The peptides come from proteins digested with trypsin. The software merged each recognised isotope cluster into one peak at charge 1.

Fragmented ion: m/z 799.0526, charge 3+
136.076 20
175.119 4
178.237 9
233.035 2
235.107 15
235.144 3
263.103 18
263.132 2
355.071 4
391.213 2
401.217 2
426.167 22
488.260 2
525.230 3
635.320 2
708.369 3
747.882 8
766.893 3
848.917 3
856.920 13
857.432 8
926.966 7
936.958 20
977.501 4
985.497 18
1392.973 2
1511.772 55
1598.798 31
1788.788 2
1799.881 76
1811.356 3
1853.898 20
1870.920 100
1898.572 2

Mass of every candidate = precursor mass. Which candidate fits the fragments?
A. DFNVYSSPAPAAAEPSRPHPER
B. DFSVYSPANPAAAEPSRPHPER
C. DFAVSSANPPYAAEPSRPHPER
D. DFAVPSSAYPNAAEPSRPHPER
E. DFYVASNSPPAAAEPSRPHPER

The answer is DFYVASNSPPAAAEPSRPHPER, option E.

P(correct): 0.99
Fragment matches: 136.076 (imm Y), 175.119 (y1+), 235.107 (a2+), 263.103 (b2+), 401.217 (y3+), 426.167 (b3+), 488.260 (y8++), 525.230 (b4+), 635.320 (y5+), 747.882 (y14-NH3++), 856.920 (y16++), 926.966 (y18-H2O++), 985.497 (y19++), 1511.772 (y14+), 1598.798 (y15+), 1799.881 (y17+), 1853.898 (y18-NH3+), 1870.920 (y18+)